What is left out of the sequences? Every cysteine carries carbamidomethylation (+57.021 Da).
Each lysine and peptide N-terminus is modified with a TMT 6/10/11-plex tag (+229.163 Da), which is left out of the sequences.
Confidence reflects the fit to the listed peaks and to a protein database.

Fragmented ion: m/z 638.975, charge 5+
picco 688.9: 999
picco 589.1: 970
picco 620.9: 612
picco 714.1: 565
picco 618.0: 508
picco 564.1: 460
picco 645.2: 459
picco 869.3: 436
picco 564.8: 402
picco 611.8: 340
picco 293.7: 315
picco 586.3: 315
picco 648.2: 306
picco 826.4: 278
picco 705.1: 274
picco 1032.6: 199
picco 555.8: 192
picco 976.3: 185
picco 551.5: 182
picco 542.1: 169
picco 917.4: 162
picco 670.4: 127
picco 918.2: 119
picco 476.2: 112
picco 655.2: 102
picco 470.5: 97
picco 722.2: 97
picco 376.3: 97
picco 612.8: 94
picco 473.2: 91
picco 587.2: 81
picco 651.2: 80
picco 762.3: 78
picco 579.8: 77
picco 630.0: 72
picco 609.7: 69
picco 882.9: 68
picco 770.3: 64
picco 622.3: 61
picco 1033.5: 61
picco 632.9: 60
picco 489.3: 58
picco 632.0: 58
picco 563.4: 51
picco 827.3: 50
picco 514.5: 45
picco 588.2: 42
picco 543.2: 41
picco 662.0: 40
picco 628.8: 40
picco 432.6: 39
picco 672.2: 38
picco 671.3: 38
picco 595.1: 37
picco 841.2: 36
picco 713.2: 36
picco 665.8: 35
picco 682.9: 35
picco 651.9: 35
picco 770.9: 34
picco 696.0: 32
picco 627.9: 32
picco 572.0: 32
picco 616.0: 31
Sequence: LKPCPAGIIDQLSVIPNSNEPLK
Chance of being right: 0.99
Mods: only the fixed ones | Chemical formula: C135[13C]12H247N32[15N]3O40S | Theoretical neutral mass: 3189.8404 Da | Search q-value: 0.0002 | Protein's organism: Mus musculus | Observed mass: 3189.839 Da | Order taken from the database: L1-A6, G7-Q11, P16-E20
Fragment matches: 376.3 -> y1, 489.3 -> y2, 586.3 -> y3, 293.7 -> y3++, 620.9 -> y9++, 670.4 -> y10++, 714.1 -> y11++, 563.4 -> b6++, 826.4 -> b11++, 976.3 -> b14++, 1032.6 -> b15++, 705.1 -> b9++ or y11-H2O++, 587.2 -> y3 isotope

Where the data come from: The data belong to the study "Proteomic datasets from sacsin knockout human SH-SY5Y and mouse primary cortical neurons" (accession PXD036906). Species: Mus musculus. Digested with trypsin. The spectra were recorded with CID fragmentation. Fragment tolerance: 0.5 m/z.